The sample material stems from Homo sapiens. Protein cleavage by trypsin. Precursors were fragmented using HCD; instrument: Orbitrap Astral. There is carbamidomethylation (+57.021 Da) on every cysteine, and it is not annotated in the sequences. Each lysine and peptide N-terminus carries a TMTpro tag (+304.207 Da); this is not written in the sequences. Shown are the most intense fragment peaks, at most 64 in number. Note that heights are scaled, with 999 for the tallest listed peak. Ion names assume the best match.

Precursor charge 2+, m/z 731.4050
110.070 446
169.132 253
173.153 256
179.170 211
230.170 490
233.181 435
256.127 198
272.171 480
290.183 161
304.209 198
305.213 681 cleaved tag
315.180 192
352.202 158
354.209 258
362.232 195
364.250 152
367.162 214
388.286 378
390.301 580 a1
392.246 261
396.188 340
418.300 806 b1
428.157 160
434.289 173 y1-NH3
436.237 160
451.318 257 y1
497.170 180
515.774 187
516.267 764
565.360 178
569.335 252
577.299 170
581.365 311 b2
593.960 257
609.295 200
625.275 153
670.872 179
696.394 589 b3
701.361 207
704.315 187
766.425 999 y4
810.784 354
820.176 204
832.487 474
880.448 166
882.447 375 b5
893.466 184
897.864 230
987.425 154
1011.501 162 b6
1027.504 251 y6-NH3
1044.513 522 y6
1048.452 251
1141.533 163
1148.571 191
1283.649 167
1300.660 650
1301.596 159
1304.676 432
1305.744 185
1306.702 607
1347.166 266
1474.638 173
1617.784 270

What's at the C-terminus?
K, that is, lysine.

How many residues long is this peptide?
Peptide length = 7 residues.

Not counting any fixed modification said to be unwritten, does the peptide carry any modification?
Negative.

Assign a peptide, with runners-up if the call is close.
{"IYDGEEK": "90%"}

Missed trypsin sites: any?
Zero missed sites.